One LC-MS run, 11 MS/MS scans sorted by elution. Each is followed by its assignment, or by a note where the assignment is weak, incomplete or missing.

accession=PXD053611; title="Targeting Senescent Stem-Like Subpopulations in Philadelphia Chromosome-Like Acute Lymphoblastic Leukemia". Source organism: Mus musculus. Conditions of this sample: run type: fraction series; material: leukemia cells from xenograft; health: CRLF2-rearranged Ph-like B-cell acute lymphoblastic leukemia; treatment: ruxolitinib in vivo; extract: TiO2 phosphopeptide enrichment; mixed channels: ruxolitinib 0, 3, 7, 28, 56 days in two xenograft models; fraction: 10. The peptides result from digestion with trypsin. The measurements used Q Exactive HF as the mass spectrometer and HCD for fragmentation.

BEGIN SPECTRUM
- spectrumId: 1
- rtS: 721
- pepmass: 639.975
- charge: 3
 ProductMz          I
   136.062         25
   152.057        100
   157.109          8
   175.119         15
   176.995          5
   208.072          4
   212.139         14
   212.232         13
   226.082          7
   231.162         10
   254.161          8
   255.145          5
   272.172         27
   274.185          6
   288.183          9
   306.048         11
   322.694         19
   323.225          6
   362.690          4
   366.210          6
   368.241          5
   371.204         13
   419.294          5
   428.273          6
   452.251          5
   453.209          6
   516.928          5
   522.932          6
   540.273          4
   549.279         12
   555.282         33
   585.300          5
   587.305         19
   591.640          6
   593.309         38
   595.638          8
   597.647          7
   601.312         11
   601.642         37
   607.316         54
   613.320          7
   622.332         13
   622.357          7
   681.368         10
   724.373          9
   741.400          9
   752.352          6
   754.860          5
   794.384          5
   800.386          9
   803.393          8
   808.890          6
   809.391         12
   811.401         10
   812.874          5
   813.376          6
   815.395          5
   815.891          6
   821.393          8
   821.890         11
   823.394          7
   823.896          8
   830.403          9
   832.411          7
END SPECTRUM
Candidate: (+304.21)-RNS(+79.97)SSSSSPSERPR (confidence 85%); else (+304.21)-RNSS(+79.97)SSSSPSERPR (confidence 10%)
Intensity explained: 28%; Protein: Echinoderm microtubule-associated protein-like 3 (Eml3, Q8VC03); Measured neutral mass: 1916.903 Da
Fragment assignments for the first candidate: y1-18 157.109; y1 175.119; b1^2 231.162; y2-18 254.161; y2-17 255.145; y2 272.172; b2^2 288.183; b3-98^2 322.694; y6-17^2 362.690; b4-98^2 366.210; y6^2 371.204; y3 428.273; b8-98^2 540.273; precursor-98^3 607.316; y6-17 724.373; y6 741.400; y7-17 811.401

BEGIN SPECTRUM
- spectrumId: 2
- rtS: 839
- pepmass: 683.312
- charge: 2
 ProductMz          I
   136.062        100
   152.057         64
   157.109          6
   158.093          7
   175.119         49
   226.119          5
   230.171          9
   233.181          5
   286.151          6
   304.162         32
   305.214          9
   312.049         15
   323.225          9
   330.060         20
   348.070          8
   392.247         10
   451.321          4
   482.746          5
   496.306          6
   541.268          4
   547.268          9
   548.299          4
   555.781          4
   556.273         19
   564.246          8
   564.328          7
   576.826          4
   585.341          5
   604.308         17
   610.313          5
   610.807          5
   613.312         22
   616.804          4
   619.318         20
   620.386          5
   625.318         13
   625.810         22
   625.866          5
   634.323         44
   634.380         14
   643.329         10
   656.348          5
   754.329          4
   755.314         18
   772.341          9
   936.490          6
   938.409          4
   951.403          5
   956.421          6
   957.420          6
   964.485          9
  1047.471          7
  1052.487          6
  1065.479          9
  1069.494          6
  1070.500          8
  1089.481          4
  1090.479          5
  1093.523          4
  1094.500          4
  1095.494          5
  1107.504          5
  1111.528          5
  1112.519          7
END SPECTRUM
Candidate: (+304.21)-SS(+79.97)SRMEER (confidence 50%); else (+304.21)-SSS(+79.97)RMEER (confidence 45%)
Protein: Transcriptional repressor p66-beta (Gatad2b, Q8VHR5); Measured neutral mass: 1364.609 Da
Fragment assignments for the first candidate: y1-18 157.109; y1-17 158.093; y1 175.119; y2-18 286.151; y2 304.162; whole tag 305.214; b1 392.247; b6-98^2 482.746; b7-98^2 547.268; b3-98 548.299; y4 564.246; precursor-98^2 634.323; b6-98 964.485; b7-98 1093.523

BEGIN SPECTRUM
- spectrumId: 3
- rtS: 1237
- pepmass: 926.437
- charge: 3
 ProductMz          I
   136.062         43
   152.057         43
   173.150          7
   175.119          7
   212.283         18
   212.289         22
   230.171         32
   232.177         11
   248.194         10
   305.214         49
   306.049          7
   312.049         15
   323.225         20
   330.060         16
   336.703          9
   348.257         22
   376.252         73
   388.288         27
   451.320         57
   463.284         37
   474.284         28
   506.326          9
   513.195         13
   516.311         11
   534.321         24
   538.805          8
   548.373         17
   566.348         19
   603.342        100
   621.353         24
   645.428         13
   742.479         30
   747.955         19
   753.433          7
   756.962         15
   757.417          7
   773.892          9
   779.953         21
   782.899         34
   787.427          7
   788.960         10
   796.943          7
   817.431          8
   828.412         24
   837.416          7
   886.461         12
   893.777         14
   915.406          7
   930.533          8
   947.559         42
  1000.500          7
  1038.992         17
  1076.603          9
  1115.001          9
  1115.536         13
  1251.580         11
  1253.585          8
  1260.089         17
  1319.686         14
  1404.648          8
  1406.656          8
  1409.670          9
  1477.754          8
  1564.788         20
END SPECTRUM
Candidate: (+304.21)-ASAS(+79.97)PGENDSGTGGEEPQRDK(+304.21) (confidence 99%)
Intensity explained: 54%; Protein: Zinc finger homeobox protein 3 (Zfhx3, Q61329); Measured neutral mass: 2776.289 Da
Fragment assignments: whole tag 305.214; a1 348.257; b1 376.252; y1 451.320; b2 463.284; y5^2 474.284; a3 506.326; int PGEND 513.195; b3-18 516.311; b3 534.321; y6^2 538.805; y2 566.348; b4-98 603.342; b6-98 757.417; y12-18^2 773.892; y12^2 782.899; b7-98 886.461; precursor-98^3 893.777; y5-17 930.533; y5 947.559; b8-98 1000.500; y17^2 1038.992; y6 1076.603; b20-98^2 1115.001; b9-98 1115.536; y9 1319.686; y11 1477.754; y12 1564.788

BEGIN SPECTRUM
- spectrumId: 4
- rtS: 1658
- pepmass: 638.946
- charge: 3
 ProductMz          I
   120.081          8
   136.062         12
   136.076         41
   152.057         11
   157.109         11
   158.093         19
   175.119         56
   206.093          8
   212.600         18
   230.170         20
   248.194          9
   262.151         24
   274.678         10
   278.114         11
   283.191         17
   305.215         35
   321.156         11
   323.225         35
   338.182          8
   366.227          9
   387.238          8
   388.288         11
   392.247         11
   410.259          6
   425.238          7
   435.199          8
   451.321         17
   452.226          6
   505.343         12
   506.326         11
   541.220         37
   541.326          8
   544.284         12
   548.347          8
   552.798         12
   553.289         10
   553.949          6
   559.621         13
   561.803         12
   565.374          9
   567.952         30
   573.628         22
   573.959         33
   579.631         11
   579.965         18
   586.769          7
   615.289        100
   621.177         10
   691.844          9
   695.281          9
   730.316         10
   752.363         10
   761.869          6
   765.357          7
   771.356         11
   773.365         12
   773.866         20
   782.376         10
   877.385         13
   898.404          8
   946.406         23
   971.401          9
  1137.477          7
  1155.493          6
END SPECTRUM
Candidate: (+304.21)-SRS(+79.97)RS(+79.97)FDYNYR (confidence 99%)
Intensity explained: 39%; Protein: Serine/arginine-rich splicing factor 10 (Srsf10, Q9R0U0); Measured neutral mass: 1913.816 Da
Fragment assignments: imm F 120.081; imm Y 136.076; y1-18 157.109; y1-17 158.093; y1 175.119; b2^2 274.678; whole tag 305.215; y2-17 321.156; y2 338.182; b4-98^2 387.238; b1 392.247; y3-17 435.199; y3 452.226; b2 548.347; y4 615.289; y5 730.316; y6 877.385; y7-98 946.406

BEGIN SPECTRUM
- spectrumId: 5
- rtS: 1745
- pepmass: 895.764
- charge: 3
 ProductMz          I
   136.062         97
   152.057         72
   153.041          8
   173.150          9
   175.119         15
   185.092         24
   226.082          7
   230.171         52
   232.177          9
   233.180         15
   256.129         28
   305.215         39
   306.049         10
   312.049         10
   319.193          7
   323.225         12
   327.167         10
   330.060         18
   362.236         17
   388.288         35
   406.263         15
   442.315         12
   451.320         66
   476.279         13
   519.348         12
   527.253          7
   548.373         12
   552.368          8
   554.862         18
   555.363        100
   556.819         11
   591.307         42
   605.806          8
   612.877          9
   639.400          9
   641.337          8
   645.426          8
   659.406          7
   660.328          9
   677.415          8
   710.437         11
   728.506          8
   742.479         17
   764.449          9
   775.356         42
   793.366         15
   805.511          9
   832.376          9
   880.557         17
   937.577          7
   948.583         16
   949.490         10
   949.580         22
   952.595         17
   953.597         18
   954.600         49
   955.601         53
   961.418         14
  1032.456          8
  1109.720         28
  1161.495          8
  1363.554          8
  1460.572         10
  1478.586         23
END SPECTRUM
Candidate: (+304.21)-GNDS(+79.97)DGEAESDDPEK(+304.21)K(+304.21) (confidence 99%)
Intensity explained: 35%; Protein: Vacuolar protein sorting-associated protein 4B (Vps4b, P46467); Measured neutral mass: 2684.270 Da
Fragment assignments: whole tag 305.215; b1 362.236; y2^2 442.315; y1 451.320; b2 476.279; y4^2 555.363; b3 591.307; y5^2 612.877; int PEK(+304.21) 659.406; b4-98 660.328; b5-98 775.356; b6-98 832.376; b7-98 961.418; b8-98 1032.456; y4 1109.720; b9-98 1161.495; b11-98 1363.554; b12-98 1478.586

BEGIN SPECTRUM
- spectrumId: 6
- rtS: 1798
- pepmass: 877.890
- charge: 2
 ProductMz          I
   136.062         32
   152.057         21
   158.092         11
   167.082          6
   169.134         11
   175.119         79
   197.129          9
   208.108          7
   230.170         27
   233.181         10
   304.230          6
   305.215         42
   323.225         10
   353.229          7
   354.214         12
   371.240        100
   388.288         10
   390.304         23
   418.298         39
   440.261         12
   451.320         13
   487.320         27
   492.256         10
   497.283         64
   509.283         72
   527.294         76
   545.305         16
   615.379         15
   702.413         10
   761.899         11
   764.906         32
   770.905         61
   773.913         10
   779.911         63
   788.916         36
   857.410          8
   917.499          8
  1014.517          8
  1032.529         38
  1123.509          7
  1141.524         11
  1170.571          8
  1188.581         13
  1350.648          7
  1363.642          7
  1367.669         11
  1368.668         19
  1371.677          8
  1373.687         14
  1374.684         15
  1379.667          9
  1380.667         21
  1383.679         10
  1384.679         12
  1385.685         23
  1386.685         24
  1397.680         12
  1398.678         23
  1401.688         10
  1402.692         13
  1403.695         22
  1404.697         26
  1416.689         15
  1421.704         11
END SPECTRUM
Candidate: (+304.21)-LS(+79.97)QSSQDSS(+79.97)PVR (confidence 85%); else (+304.21)-LSQS(+79.97)SQDSS(+79.97)PVR (confidence 10%)
Intensity explained: 36%; Protein: Histone acetyltransferase KAT7 (Kat7, Q5SVQ0); Measured neutral mass: 1753.765 Da
Fragment assignments for the first candidate: y1-17 158.092; y1 175.119; whole tag 305.215; y3-18 353.229; y3-17 354.214; y3 371.240; a1 390.304; b1 418.298; y4-98 440.261; b2-98 487.320; y5-98 527.294; b3-98 615.379; b4-98 702.413; y8-98 857.410; b6-98 917.499; b7-98 1032.529

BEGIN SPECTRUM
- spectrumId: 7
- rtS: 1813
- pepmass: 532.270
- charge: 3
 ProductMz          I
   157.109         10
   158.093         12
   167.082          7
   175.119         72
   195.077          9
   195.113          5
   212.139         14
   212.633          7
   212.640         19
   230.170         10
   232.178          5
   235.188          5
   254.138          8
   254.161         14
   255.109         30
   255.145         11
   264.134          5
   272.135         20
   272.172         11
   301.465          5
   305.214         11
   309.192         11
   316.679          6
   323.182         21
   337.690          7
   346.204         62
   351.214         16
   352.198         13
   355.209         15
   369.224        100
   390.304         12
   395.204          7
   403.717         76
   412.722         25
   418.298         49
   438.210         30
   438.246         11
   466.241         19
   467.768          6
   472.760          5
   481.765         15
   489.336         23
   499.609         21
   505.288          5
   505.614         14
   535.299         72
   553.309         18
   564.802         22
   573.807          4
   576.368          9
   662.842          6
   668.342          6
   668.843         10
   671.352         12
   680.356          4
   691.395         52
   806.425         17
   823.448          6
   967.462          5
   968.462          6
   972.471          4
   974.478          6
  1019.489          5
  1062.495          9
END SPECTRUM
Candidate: (+304.21)-LASDDRPS(+79.97)PPR (confidence 98%)
Intensity explained: 66%; Protein: RNA-binding protein 10 (Rbm10, Q99KG3); Measured neutral mass: 1593.788 Da
Fragment assignments: y1-18 157.109; y1-17 158.093; y1 175.119; int PP 195.113; y2-18 254.161; y2-17 255.145; int DR 272.135; y2 272.172; whole tag 305.214; y6-98^2 346.204; y3-18 351.214; y3-17 352.198; y3 369.224; a1 390.304; y7-98^2 403.717; b1 418.298; y4-98 438.246; b6-18^2 472.760; b6^2 481.765; b2 489.336; precursor-98^3 499.609; y5-98 535.299; b8-98^2 564.802; b3 576.368; b4 691.395; b5 806.425

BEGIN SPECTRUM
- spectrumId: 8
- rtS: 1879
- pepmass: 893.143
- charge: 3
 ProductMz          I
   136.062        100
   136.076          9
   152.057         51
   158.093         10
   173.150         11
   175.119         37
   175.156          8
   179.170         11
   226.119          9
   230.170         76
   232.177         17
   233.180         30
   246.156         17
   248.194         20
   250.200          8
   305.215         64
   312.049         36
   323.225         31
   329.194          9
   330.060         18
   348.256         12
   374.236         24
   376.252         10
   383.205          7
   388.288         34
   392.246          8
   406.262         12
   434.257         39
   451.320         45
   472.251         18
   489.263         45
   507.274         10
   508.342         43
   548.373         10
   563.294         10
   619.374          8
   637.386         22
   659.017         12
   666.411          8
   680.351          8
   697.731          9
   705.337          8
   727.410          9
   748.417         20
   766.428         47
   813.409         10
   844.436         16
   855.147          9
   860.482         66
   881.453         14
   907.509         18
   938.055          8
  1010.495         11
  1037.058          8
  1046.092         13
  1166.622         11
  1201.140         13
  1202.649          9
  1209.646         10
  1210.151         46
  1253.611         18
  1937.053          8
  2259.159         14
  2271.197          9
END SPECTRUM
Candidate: (+304.21)-SDS(+79.97)EK(+304.21)K(+304.21)EDEEGK(+304.21) (confidence 65%); else (+304.21)-S(+79.97)DSEK(+304.21)K(+304.21)EDEEGK(+304.21) (confidence 35%)
Protein: Translocation protein SEC62 (Sec62, Q8BU14); Measured neutral mass: 2676.407 Da
Fragment assignments for the first candidate: whole tag 305.215; b1 392.246; y1 451.320; b2-18 489.263; b2 507.274; y2 508.342; y3-18 619.374; y3 637.386; b4-98 705.337; y4-18 748.417; y4 766.428; precursor-98^3 860.482; y5 881.453; b8-98^2 907.509; y8^2 938.055; y6 1010.495

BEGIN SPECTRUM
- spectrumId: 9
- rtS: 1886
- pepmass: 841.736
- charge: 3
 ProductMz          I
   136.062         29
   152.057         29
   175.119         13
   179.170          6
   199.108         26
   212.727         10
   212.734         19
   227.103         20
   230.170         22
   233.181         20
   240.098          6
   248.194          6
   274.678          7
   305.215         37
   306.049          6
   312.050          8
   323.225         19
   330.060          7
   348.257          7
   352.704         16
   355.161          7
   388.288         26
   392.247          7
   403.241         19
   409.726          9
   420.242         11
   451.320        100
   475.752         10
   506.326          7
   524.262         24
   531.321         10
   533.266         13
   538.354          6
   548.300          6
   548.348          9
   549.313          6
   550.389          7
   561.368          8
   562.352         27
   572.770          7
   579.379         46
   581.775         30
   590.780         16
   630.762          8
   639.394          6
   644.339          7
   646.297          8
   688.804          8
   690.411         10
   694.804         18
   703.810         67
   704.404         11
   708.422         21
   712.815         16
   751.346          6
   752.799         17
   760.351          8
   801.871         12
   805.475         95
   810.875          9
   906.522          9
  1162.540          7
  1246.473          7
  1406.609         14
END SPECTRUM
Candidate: (+304.21)-SRSS(+79.97)NNDDEDLTPEQK(+304.21) (confidence 65%); else (+304.21)-SRS(+79.97)SNNDDEDLTPEQK(+304.21) (confidence 30%)
Protein: Transcription factor 4 (Tcf4, Q60722); Measured neutral mass: 2522.186 Da
Fragment assignments for the first candidate: int TP 199.108; int PE 227.103; b2^2 274.678; whole tag 305.215; b4-98^2 352.704; int PEQ 355.161; b1 392.247; y4^2 403.241; b5-98^2 409.726; y1 451.320; b7-98^2 524.262; b2-17 531.321; b2 548.348; y2-18 561.368; y2-17 562.352; y2 579.379; b8-98^2 581.775; b8^2 630.762; b9-98^2 646.297; y3-18 690.411; b10-98^2 703.810; b4-98 704.404; y3 708.422; b10^2 752.799; b11-98^2 760.351; y4 805.475; b12-98^2 810.875; y5 906.522; b8-98 1162.540; b10-98 1406.609

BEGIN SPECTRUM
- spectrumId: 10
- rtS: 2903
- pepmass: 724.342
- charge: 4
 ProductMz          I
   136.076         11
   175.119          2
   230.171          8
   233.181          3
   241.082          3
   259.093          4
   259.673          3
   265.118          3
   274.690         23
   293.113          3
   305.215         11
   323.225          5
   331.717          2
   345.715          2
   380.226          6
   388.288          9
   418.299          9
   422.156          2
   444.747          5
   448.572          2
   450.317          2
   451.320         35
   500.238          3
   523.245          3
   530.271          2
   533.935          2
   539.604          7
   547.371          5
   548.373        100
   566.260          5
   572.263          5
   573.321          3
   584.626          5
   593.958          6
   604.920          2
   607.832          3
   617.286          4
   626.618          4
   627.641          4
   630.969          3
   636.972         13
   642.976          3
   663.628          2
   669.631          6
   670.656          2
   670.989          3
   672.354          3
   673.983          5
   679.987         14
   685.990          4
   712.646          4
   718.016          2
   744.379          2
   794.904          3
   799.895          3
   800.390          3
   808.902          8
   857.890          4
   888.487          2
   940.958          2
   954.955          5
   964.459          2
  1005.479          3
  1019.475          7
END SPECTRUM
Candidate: (+304.21)-GRTAS(+79.97)ETRS(+79.97)EGSEYEEIPK(+304.21) (confidence 40%); else (+304.21)-GRTAS(+79.97)ETRSEGS(+79.97)EYEEIPK(+304.21) (confidence 30%); else (+304.21)-GRTAS(+79.97)ETRSEGSEY(+79.97)EEIPK(+304.21) (confidence 5%)
Measured neutral mass: 2893.339 Da
Fragment assignments for the first candidate: imm Y 136.076; int EE-18 241.082; int EE 259.093; b2^2 259.673; int EY-28 265.118; y2^2 274.690; int EY 293.113; whole tag 305.215; b4^2 345.715; b5-98^2 380.226; int EYE 422.156; b6-98^2 444.747; y1 451.320; y2 548.373; b8-98^2 573.321; b13^3 604.920; y13^3 636.972; y14^3 679.987; b13-98^2 857.890; b6-98 888.487; y13^2 954.955; y14^2 1019.475

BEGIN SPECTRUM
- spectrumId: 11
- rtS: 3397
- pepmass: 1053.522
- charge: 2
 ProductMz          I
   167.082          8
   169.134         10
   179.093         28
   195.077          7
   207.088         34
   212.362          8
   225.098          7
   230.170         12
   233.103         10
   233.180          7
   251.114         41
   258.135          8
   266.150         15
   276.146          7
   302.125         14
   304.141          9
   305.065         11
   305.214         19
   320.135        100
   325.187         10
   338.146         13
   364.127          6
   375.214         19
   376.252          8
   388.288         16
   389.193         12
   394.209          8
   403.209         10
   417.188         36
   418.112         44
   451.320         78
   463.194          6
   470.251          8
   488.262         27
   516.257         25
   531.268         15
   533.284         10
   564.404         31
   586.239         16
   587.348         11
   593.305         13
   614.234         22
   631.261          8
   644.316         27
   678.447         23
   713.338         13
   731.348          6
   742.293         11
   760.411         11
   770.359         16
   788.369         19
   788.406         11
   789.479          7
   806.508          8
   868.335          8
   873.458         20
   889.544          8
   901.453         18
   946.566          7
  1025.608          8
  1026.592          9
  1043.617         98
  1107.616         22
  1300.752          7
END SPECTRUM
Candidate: (+42.01)-AHS(+79.97)PVQSGLPGM(+15.99)QNLK(+304.21) (confidence 99%)
Intensity explained: 62%; Protein: Serine/threonine-protein kinase 24 (Stk24, Q99KH8); Measured neutral mass: 2105.029 Da
Fragment assignments: b2-18 233.103; b2 251.114; int HS(+79.97) 305.065; whole tag 305.214; b3-98 320.135; int PVQ 325.187; int S(+79.97)PV 364.127; b4-98 417.188; b3 418.112; y1 451.320; b5-98 516.257; y2 564.404; a5 586.239; b5 614.234; b6-98 644.316; y3 678.447; b7-98 731.348; b6 742.293; b8-98 788.369; y4-17 789.479; y4 806.508; b8-18 868.335; y5-64 889.544; b9-98 901.453; y6-64 946.566; y7-64 1043.617; y7 1107.616; y10-64 1300.752